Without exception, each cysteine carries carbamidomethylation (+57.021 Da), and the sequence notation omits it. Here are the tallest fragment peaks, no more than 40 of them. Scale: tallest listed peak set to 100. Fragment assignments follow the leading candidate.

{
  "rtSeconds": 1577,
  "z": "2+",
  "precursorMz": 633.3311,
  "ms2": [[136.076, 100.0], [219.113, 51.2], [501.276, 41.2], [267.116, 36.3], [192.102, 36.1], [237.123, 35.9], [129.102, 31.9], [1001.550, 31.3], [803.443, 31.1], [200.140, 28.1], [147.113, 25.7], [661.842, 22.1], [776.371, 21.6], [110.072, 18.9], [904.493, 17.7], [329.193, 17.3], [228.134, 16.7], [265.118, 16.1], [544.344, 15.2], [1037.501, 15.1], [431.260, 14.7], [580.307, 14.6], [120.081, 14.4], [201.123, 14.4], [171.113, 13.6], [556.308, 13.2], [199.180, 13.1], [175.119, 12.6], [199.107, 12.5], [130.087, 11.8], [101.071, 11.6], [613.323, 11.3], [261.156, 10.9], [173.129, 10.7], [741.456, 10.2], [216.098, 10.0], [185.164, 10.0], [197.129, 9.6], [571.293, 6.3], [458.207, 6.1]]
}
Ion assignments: {"147.113": "y1", "261.156": "y2", "431.260": "y4", "544.344": "y5", "803.443": "y7", "904.493": "y8", "1001.550": "y9", "501.276": "y9^2+", "265.118": "b2", "129.102": "y1-H2O", "130.087": "y1-NH3", "237.123": "a2", "171.113": "internal-IG", "199.107": "internal-TP", "200.140": "internal-LN-CO", "228.134": "internal-LN", "458.207": "internal-PTCV", "571.293": "internal-PTCVI", "136.076": "imm. Y"}
Assignment: YTPTCVIGLNK
Chance of being right: 0.99
Mods: only the fixed ones
Calculated mass: 1264.6486 Da
Error: -0.7 ppm
Backbone bonds with an ion: 7 of 10
Source protein: 26S proteasome non-ATPase regulatory subunit 1 (PSMD1, Q99460)
Precursor neutral mass: 1264.648 Da
Order taken from the database: Y1-T2, C5-V6, G8-L9

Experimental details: The sample originates from Homo sapiens. Recorded for this sample: run type: fraction series; strain: Hep3B; material: cells; health: hepatocellular carcinoma; method: Q Exactive, data-dependent LC-MS/MS; fraction: fraction 8. Peptide fragmentation: HCD.